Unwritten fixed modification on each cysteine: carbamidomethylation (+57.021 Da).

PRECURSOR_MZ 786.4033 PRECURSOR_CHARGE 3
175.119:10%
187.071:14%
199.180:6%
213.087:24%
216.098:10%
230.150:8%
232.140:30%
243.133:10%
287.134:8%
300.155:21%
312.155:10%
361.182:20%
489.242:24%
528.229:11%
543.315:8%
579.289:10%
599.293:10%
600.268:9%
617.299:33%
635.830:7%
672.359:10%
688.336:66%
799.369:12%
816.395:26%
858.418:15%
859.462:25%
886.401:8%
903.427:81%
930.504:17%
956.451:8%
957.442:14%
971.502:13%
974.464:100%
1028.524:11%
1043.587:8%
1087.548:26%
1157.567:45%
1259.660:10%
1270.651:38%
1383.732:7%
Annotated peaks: 175.119 is y1 +R, 232.140 is y2 +G, 361.182 is y3 +E, 489.242 is y4 +Q, 617.299 is y5 +Q, 688.336 is y6 +A, 816.395 is y7 +Q, 903.427 is y8 +S, 974.464 is y9 +A, 1087.548 is y10 +I, 230.150 is b2 +TK, 543.315 is b5 +AEL, 672.359 is b6 +E, 858.418 is b8 +GE, 971.502 is b9 +L, 1028.524 is b10 +G, 1157.567 is b11 +E, 579.289 is b11(2+), 1270.651 is b12 +L, 635.830 is b12(2+), 1383.732 is b13 +I, 599.293 is y5-H2O, 600.268 is y5-NH3, 799.369 is y7-NH3, 886.401 is y8-NH3, 956.451 is y9-H2O, 957.442 is y9-NH3, 187.071 is int. EG, 216.098 is int. SQ, 243.133 is int. EL, 287.134 is int. ASQ, 300.155 is int. LEG
Sequence: TKAELEGELGELIASQAQQEGR (confident, 99%)
Chemical formula: C98H165N29O38 | Residues the ladder does not order: T1-K2, A3-L5, G7-E8
Further peaks fit a co-eluting peptide: PDVTDIAPEFTLPR, 2+, precursor 785.91. Ions: 213.087 is b2, 312.155 is b3, 528.229 is b5, 859.462 is y7, 930.504 is y8, 1043.587 is y9, 1259.660 is y11

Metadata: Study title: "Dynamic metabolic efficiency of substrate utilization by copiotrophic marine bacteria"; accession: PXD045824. The study's record names Alteromonas macleodii and Ruegeria pomeroyi DSS-3. The sample: strain: DSS-3; material: cells; medium: acetate. Proteins were cut into peptides with trypsin. Acquisition was done on Orbitrap Fusion.